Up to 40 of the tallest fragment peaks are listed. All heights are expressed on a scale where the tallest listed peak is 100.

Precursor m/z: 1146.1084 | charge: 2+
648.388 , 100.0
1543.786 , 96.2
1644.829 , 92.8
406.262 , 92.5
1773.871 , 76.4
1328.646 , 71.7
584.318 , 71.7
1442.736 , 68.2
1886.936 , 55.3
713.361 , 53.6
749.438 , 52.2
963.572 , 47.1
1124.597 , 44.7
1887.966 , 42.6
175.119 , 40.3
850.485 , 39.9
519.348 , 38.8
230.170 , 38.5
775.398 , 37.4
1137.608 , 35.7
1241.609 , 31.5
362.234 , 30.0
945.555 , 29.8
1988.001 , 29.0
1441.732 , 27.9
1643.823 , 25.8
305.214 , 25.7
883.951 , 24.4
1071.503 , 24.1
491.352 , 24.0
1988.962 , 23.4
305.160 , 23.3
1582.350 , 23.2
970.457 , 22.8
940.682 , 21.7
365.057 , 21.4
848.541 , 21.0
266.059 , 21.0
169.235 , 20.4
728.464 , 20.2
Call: (+304.21)-TLETTISGLTAGEEYVFR
Confidence: 99%
Theoretical neutral mass: 2290.2017 Da
Share of listed intensity explained: 50%
Bonds covered: 12 of 17
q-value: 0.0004
Measured neutral mass: 2290.202 Da
Assigned peaks: 175.119 [y1], 305.160 [y2-NH3], 305.214 [intact tag], 406.262 [b1], 491.352 [a2], 519.348 [b2], 584.318 [y4], 648.388 [b3], 713.361 [y5], 749.438 [b4], 850.485 [b5], 945.555 [b6-H2O], 963.572 [b6], 970.457 [y8], 1071.503 [y9], 1241.609 [y11], 1328.646 [y12], 1441.732 [y13], 1643.823 [y15]

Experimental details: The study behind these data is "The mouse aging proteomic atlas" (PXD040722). Species: Mus musculus. Sample details: strain: C57BL/6J; genotype: wild type; mixed in run: ages 6, 15, 24 and 30 months. The digest was prepared with trypsin. Recorded on Orbitrap Fusion Lumos.